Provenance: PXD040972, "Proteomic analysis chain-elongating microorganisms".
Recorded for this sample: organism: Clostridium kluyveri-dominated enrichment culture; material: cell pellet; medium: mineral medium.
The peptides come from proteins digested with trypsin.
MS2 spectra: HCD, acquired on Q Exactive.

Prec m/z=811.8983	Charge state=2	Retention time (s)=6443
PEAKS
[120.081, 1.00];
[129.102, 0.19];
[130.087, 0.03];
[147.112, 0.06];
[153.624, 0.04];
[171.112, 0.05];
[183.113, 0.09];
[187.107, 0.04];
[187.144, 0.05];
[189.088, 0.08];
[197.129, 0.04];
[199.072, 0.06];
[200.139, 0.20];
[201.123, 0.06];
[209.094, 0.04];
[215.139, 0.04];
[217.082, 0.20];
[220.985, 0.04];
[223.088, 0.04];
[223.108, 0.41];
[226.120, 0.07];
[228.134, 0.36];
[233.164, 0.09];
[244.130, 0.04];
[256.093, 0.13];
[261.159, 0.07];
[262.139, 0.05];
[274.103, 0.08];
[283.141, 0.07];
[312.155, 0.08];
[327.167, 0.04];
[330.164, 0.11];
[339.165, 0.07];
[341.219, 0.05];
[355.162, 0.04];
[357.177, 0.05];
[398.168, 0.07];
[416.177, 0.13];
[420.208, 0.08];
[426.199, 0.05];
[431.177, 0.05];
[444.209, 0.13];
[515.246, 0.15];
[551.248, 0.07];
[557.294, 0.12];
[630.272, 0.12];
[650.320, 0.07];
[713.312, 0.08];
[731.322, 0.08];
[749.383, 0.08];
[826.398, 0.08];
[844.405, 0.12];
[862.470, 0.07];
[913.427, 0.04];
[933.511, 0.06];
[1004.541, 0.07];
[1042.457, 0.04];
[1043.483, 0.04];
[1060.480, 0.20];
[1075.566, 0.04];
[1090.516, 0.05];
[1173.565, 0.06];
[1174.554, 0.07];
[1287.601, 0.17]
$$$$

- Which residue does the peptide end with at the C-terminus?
  Glycine, G.

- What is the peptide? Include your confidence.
  1. GDKDVDTISELNIFG 99%

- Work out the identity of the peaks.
  223.108 = y2, 416.177 = b4, 515.246 = b5, 630.272 = b6, 731.322 = b7, 844.405 = b8, 1060.480 = b10, 1173.565 = b11, 1287.601 = b12, 283.141 = b3-H2O, 398.168 = b4-H2O, 713.312 = b7-H2O, 826.398 = b8-H2O, 913.427 = b9-H2O, 183.113 = IS-H2O internal, 187.144 = TI-CO internal, 189.088 = DT-CO internal, 197.129 = TI-H2O internal, 199.072 = DT-H2O internal, 200.139 = LN-CO internal, 201.123 = IS internal, 215.139 = TI internal, 217.082 = DT internal, 228.134 = LN internal, 233.164 = IF-CO internal, 244.130 = DK internal, 261.159 = IF internal, 312.155 = DTI-H2O internal, 330.164 = DTI internal, 339.165 = ELN-H2O internal, 341.219 = LNI internal, 357.177 = ELN internal, 431.177 = DVDT internal, 444.209 = SELN internal, 120.081 = immonium F

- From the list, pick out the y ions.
  y2.

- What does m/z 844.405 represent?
  m/z: 844.405 | Ion: b8 | Description: the first 8 residues (GDKDVDTI), charge 1+

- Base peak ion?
  The m/z 120.081 peak is immonium F, meaning the immonium ion of phenylalanine.

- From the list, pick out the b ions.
  b4, b5, b6, b7, b8, b10, b11 and b12.